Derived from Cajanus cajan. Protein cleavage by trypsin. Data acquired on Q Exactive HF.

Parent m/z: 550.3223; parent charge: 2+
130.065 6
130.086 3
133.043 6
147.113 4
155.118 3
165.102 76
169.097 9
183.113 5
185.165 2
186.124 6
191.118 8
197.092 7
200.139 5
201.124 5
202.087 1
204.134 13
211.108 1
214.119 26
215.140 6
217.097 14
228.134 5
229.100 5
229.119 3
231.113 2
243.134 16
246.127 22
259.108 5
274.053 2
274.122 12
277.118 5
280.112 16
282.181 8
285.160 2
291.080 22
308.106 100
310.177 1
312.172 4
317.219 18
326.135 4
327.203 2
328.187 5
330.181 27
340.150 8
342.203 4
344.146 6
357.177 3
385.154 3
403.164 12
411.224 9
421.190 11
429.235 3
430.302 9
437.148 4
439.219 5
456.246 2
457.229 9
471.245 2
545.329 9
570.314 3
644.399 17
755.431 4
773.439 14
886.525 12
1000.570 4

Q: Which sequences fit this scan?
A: VNLEVDILGK [secure, 99%]

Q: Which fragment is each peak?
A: 214.119: b2 | 317.219: y3 | 644.399: y6 | 773.439: y7 | 204.134: y2 | 886.525: y8 | 457.229: LEVD internal | 545.329: y5 | 430.302: y4 | 197.092: b2-NH3 | 186.124: a2 | 344.146: EVD internal | 328.187: VDI internal | 439.219: b4-NH3 | 147.113: y1 | 1000.570: y9 | 342.203: LEV internal | 326.135: EVD-H2O internal | 755.431: y7-H2O | 130.086: y1-NH3 | 357.177: NLE internal | 327.203: b3 | 456.246: b4 | 310.177: b3-NH3

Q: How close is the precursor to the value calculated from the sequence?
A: Error in ppm: +1.4 (calculated m/z 550.3215).

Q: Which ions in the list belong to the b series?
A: b2, b3 and b4.

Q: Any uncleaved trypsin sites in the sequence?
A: None were missed.